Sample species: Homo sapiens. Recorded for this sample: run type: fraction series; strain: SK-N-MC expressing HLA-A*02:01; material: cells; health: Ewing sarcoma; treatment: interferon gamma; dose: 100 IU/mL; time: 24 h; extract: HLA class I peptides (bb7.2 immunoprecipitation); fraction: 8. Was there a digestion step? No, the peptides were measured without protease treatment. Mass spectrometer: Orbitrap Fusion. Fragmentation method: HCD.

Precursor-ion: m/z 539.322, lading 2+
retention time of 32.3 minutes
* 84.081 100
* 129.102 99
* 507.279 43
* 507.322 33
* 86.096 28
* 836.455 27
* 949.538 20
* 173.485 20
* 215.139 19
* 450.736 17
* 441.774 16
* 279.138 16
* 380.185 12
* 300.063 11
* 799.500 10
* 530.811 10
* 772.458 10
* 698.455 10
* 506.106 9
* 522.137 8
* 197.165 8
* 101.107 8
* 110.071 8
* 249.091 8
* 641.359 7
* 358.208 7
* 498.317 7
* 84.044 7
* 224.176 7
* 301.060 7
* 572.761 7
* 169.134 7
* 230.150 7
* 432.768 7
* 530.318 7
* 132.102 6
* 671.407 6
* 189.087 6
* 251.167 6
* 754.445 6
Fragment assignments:
m/z 84.044: immonium Q-NH3
m/z 84.081: immonium K-NH3
m/z 86.096: immonium L/I
m/z 101.107: a1
m/z 132.102: y1
m/z 215.139: y2-CH4SO
m/z 224.176: b2-H2O
m/z 279.138: y2
m/z 358.208: TKQ internal
m/z 380.185: y3
m/z 507.322: p-CH4SO++
m/z 530.318: p-H2O++
m/z 530.811: p-NH3++
m/z 671.407: y6-CH4SO
m/z 698.455: b6
m/z 772.458: y7-CH4SO
m/z 799.500: b7
m/z 836.455: y7
m/z 949.538: y8
Leading candidate: KLTKQVTM(ox)L (98%)
Molecular formula: C47H88N12O14S; Matched intensity: 52%; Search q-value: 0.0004; Source protein: SWI/SNF-related matrix-associated actin-dependent regulator of chromatin subfamily A containing DEAD/H box 1 (SMARCAD1, Q9H4L7); Precursor neutral mass: 1076.629 Da; Stretches of unproven order: T3-V6